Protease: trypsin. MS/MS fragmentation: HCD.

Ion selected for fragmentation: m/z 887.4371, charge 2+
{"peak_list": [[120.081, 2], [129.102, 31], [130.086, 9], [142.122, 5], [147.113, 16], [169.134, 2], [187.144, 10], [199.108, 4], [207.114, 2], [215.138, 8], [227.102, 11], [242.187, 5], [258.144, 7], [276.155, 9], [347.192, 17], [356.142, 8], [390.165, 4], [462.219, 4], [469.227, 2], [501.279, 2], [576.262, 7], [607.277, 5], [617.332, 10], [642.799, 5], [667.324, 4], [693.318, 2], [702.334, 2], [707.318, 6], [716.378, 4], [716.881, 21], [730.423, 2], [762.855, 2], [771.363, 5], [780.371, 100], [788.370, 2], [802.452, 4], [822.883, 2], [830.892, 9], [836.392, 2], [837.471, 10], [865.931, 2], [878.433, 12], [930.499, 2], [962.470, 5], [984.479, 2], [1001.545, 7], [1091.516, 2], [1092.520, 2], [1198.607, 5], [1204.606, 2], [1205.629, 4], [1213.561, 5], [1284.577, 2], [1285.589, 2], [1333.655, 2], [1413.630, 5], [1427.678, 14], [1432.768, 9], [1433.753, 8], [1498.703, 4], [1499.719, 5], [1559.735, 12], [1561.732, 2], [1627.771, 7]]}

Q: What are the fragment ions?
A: 129.102 y1-H2O, 130.086 y1-NH3, 147.113 y1, 187.144 a2, 199.108 internal-TP, 215.138 b2, 227.102 internal-PE, 258.144 y2-H2O, 276.155 y2, 347.192 y3, 356.142 internal-PEE, 462.219 y4, 469.227 internal-PEEI, 576.262 y5, 667.324 y11^2, 771.363 y13-H2O^2, 780.371 y13^2, 830.892 y14^2, 878.433 parent-H2O^2, 962.470 y8, 1091.516 y9, 1092.520 y9+i, 1198.607 b10, 1204.606 y10, 1427.678 b12, 1559.735 y13, 1627.771 b14

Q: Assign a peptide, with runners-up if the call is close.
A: LTPEEIERMVNDAEK
How sure: very high, 99%

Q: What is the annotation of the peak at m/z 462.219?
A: m/z 462.219 is due to y4, that is, the last 4 residues (DAEK), charge 1+.

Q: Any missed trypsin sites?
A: 1 skipped, after R8.

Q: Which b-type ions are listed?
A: b2, b10, b12 and b14.